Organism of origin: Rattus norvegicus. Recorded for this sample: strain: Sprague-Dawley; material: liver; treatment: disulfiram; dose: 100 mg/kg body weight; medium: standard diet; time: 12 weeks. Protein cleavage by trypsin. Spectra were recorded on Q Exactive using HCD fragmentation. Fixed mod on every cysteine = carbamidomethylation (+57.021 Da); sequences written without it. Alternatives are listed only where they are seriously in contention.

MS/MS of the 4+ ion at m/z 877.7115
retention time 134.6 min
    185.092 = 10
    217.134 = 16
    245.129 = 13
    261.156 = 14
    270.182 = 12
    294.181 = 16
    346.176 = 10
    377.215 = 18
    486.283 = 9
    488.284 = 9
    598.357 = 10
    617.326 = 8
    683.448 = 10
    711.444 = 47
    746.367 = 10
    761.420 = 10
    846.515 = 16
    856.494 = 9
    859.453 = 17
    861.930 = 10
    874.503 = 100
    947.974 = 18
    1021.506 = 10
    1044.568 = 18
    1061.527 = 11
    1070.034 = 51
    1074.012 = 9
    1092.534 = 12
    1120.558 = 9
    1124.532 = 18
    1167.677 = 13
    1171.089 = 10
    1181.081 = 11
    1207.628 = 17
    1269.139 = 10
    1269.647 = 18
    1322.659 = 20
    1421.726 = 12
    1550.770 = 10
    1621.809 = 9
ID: KIDIAGIYPPVTTPFTATAEVDYGKLEENLNK
ID confidence: 99%
Other contenders: none close
Intensity explained: 85%; From protein: 4-hydroxy-2-oxoglutarate aldolase, mitochondrial (Hoga1, A6JHA2); Species: Rattus norvegicus; Neutral mass: 3506.817 Da; Stretches of unproven order: K1-G6, P10-V11, T16-A17, G24-K25, N29-L30, N31-K32
Peak identities: 261.156 y2 +NK, 488.284 y4 +NL, 617.326 y5 +E, 746.367 y6 +E, 859.453 y7 +L, 1044.568 y9 +GK, 1207.628 y10 +Y, 1322.659 y11 +D, 1421.726 y12 +V, 1550.770 y13 +E, 1621.809 y14 +A, 861.930 y15++ +T, 947.974 y17++ +TA, 1021.506 y18++ +F, 1070.034 y19++ +P, 1120.558 y20++ +T, 1171.089 y21++ +T, 1269.139 y23++ +PV, 598.357 b6, 711.444 b7 +I, 874.503 b8 +Y, 486.283 b9++ +P, 1167.677 b11 +PV, 1061.527 y19-NH3++, 856.494 b8-H2O, 683.448 a7, 846.515 a8, 217.134 internal PF-CO, 245.129 internal PF, 294.181 internal PPV, 346.176 internal TPF, 1269.647 y23++ iso1